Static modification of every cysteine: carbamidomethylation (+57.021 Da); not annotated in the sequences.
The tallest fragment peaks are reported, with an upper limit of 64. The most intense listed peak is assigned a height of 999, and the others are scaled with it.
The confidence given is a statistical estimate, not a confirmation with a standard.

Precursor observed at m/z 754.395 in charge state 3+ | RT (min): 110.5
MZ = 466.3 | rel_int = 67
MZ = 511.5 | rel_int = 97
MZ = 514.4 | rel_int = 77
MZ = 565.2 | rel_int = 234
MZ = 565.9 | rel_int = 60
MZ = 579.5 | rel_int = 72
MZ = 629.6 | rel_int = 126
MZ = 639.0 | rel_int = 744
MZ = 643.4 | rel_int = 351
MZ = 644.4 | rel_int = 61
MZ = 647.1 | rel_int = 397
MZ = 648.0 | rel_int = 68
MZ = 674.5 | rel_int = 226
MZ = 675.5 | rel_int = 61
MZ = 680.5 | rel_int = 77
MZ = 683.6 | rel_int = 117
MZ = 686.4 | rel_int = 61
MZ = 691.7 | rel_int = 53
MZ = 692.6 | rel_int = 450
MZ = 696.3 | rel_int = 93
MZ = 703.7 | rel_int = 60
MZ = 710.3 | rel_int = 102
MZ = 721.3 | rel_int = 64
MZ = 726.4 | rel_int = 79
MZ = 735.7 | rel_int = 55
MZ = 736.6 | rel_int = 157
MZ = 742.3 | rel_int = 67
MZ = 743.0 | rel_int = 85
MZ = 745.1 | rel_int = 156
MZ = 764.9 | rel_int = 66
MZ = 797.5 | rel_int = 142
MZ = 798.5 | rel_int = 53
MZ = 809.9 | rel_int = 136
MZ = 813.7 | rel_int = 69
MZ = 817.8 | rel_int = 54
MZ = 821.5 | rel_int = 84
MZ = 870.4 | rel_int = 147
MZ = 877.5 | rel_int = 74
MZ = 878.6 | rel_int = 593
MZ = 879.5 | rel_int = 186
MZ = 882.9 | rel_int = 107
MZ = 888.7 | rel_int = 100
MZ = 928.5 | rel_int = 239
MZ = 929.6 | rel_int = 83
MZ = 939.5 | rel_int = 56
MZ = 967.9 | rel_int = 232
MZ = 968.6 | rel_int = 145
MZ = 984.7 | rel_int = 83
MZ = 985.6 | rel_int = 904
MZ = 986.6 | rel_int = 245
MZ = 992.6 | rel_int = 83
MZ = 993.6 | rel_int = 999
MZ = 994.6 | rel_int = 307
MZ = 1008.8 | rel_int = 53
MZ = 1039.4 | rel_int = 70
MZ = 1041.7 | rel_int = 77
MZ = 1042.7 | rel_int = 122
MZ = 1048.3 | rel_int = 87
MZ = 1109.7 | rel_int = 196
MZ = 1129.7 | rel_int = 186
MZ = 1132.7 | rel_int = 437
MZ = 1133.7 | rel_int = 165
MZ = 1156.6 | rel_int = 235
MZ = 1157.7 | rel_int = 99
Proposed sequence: R[+10.0083]LAYEINDFK[+8.0142]DGFYNIVR[+10.0083]
ID confidence: 99%
Modified residues: a heavy SILAC label on R1, a heavy SILAC label on K10 and a heavy SILAC label on R18
Theoretical neutral mass: 2260.1635 Da
Bond coverage: 11 of 17
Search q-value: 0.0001
Source protein: Small ribosomal subunit protein bS6 (rpsF, A6QE47)
Organism: Staphylococcus aureus
Residues the ladder does not order: L2-Y4, I6-N7, N15-R18
Matched peaks: 511.5 = y4; 514.4 = b4; 639.0 = y10^2; 643.4 = b5; 644.4 = b5 13C; 674.5 = y5; 675.5 = y5 13C; 683.6 = b11-H2O^2; 692.6 = b11^2; 696.3 = y11^2; 809.9 = y13^2; 821.5 = y6; 878.6 = y7; 879.5 = y7 13C; 968.6 = b8-NH3; 985.6 = b8; 986.6 = b8 13C; 993.6 = y8; 994.6 = y8 13C; 1048.3 = y17^2; 1129.7 = y9; 1132.7 = b9; 1133.7 = b9 13C

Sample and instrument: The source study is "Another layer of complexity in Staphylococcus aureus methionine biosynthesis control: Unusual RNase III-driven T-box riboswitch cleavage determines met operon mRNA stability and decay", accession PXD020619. The analysed material came from Staphylococcus aureus subsp. aureus str. Newman. The proteins had been digested by trypsin. How were the ions fragmented? By CID. Fragment m/z values are accurate only to about 0.5.